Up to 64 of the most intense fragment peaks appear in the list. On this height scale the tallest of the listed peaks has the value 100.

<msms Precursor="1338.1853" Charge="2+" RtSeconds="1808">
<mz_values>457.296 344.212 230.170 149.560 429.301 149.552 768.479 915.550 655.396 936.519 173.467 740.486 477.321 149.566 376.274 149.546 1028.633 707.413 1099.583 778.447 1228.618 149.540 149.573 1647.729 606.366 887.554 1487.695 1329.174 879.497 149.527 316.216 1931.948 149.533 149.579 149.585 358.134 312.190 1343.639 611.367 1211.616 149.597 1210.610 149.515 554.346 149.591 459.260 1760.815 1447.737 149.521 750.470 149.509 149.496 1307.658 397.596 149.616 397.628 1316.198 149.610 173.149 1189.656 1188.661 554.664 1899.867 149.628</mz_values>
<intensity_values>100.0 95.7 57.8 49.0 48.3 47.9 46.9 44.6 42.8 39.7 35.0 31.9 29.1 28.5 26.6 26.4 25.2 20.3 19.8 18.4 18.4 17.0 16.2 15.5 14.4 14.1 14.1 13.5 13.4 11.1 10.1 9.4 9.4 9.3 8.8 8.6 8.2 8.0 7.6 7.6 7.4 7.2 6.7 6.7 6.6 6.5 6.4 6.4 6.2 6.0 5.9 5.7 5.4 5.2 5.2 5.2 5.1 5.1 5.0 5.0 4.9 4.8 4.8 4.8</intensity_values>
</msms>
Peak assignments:
  376.274 y1
  477.321 y2
  606.366 y3
  707.413 y4
  778.447 y5
  879.497 y6
  936.519 y7
  1099.583 y8
  1228.618 y9
  1343.639 y10
  1487.695 y12
  1647.729 y13
  1760.815 y14
  344.212 b1
  457.296 b2
  554.346 b3
  655.396 b4
  768.479 b5
  915.550 b6
  1028.633 b7
  1188.661 b8
  1447.737 b11
  1210.610 y9-H2O
  750.470 b5-H2O
  316.216 a1
  429.301 a2
  740.486 a5
  887.554 a6
  1329.174 parent-H2O^2
  312.190 internal LPT
  459.260 internal PTIF
  230.170 tag ion
  1189.656 b8+i
  1211.616 y9-H2O+i
Ranking:
* [TMT6plex]-NLPTIFIC[Carbamidomethyl]GSDEYGTATETK[TMT6plex] (99%)
Modified residues: a TMT 6/10/11-plex tag on the N-terminus, carbamidomethylation on C8 and a TMT 6/10/11-plex tag on K20
Chemical formula: C112[13C]8H189N25[15N]2O39S
Calculated monoisotopic mass: 2674.3566 Da
Precursor error: -0.2 ppm
Matched intensity: 69%
Backbone bonds with an ion: 18 of 19
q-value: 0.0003
From protein: methionine--tRNA ligase (CTHT_0026690, G0S6M0)
Neutral mass: 2674.356 Da
Order not fixed by the main ion series: G9-S10

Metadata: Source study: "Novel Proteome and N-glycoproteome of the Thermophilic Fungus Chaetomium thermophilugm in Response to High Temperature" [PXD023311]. Sampled organism(s): Thermochaetoides thermophila. Conditions of this sample: strain: CGMCC 3.17990; material: mycelium; medium: CCM medium; time: 3 days growth; temperature: 30, 50 and 55 °C mixed in one TMT set; fraction: 1. Cleaved with trypsin. These are HCD spectra acquired on Q Exactive Plus.